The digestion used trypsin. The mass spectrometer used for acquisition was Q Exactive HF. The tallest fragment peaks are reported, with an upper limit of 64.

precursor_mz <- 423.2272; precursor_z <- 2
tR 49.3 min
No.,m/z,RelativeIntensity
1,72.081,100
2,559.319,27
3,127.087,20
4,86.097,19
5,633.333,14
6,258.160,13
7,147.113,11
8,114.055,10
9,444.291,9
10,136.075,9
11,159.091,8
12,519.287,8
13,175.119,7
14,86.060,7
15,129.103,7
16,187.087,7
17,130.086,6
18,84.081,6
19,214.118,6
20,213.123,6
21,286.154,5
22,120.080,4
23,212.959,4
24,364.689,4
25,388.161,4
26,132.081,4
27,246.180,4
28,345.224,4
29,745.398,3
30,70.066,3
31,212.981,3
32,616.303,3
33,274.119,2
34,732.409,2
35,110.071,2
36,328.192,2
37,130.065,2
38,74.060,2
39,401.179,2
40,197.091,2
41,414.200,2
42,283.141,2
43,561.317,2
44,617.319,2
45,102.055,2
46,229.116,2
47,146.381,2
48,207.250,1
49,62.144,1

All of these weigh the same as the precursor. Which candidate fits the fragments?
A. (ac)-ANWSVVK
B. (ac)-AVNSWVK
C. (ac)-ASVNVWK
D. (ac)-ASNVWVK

The answer is B. Totals of matched b and y ions: 4 for A, 8 for B, 4 for C and 5 for D.

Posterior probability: 0.90
Interpreted peaks: y1 at 147.113, y2 at 246.180, y4 at 519.287, y5 at 633.333, y6 at 732.409, b1 at 114.055, b2 at 213.123, b4 at 414.200, y1-H2O at 129.103, y1-NH3 at 130.086, y5-NH3 at 616.303, a1 at 86.060, internal VN at 214.118, internal SW at 274.119, internal NSW at 388.161, Imm-V at 72.081, Imm-K-NH3 at 84.081, Imm-W at 159.091
Probably co-isolated: VWDVIGR (2+), giving y1 at 175.119, b2 at 286.154, y3 at 345.224, b3 at 401.179, y4 at 444.291, y5 at 559.319, y6 at 745.398